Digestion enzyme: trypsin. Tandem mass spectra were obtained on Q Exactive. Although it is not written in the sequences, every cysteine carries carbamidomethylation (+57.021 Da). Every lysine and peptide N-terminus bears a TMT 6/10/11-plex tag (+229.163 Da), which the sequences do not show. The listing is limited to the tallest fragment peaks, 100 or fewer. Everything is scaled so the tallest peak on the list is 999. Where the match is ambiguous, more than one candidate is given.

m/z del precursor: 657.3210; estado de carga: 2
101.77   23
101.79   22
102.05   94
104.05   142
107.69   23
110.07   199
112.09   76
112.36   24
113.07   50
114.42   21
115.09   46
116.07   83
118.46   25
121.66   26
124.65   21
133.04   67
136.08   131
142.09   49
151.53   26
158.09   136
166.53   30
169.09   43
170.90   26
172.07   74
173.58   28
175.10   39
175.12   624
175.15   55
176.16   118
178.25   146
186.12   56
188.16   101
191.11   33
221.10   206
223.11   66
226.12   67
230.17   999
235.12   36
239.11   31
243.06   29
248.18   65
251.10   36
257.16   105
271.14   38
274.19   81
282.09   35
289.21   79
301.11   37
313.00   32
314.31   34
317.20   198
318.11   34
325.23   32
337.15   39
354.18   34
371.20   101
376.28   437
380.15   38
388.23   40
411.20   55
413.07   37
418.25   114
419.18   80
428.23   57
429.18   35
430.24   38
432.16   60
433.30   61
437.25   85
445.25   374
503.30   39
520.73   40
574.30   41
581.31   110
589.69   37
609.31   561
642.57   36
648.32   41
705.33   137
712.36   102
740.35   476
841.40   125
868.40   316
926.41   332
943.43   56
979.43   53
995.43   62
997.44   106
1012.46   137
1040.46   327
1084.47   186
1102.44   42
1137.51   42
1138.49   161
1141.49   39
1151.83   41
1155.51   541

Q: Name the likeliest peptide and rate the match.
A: SEYMEGNVR - near certain

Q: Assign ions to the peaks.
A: 175.12 y1, 274.19 y2, 388.23 y3, 445.25 y4, 574.30 y5, 705.33 y6, 868.40 y7, 997.44 y8, 317.20 b1, 609.31 b3, 740.35 b4, 926.41 b6, 1040.46 b7, 158.09 y1-NH3, 257.16 y2-NH3, 371.20 y3-NH3, 979.43 y8-H2O, 289.21 a1, 418.25 a2, 581.31 a3, 712.36 a4, 1012.46 a7, 648.32 parent-H2O²⁺, 271.14 internal-GNV, 301.11 internal-EGN, 318.11 internal-MEG, 432.16 internal-MEGN, 102.05 imm E, 104.05 imm M, 112.09 imm R-NH3, 136.08 imm Y, 230.17 intact tag

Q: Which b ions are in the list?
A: b1, b3, b4, b6 and b7.

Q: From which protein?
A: Aminopeptidase N (ANPEP, P15144), residues 196 to 204.

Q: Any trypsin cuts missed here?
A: Missed sites: 0.

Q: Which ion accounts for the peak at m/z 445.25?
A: m/z 445.25, ion y4, the last 4 residues (GNVR), charge 1+.